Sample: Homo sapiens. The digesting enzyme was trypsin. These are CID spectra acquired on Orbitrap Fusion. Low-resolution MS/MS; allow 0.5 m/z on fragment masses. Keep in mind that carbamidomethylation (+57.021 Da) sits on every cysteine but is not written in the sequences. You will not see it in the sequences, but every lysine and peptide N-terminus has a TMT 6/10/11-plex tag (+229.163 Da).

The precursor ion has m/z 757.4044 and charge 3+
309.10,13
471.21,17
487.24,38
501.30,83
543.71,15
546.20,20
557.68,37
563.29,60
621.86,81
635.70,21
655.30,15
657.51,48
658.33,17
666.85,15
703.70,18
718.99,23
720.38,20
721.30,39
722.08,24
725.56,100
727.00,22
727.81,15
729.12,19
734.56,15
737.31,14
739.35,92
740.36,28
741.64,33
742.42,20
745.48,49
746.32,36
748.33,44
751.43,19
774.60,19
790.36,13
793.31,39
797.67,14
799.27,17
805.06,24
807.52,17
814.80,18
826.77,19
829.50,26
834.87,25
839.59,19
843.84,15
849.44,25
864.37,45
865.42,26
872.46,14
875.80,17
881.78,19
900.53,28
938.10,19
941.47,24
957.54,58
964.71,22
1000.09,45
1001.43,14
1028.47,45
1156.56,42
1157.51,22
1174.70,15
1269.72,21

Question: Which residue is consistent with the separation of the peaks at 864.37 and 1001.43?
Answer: The two peaks differ by 137.06; this matches histidine (H), residue mass 137.06.

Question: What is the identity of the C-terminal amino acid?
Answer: Arginine, symbol R.

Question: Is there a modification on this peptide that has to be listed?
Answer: Nope.

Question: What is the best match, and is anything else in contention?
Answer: VGMFEAHIQAQSSAIQAPR [firm]

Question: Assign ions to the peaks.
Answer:
m/z 471.21: y4
m/z 501.30: b7^2
m/z 557.68: b8^2
m/z 621.86: b9^2
m/z 655.30: y6
m/z 657.51: b10^2
m/z 703.70: y13^2
m/z 721.30: b11^2
m/z 739.35: y14^2
m/z 742.42: y7
m/z 751.43: prec-H2O^3
m/z 793.31: b5
m/z 829.50: y8
m/z 834.87: b14-H2O^2
m/z 843.84: b14^2
m/z 864.37: b6
m/z 865.42: b6 isotope
m/z 900.53: b15^2
m/z 957.54: y9
m/z 964.71: b16^2
m/z 1000.09: b17^2
m/z 1001.43: b7
m/z 1028.47: y10
m/z 1156.56: y11
m/z 1157.51: y11 isotope
m/z 1269.72: y12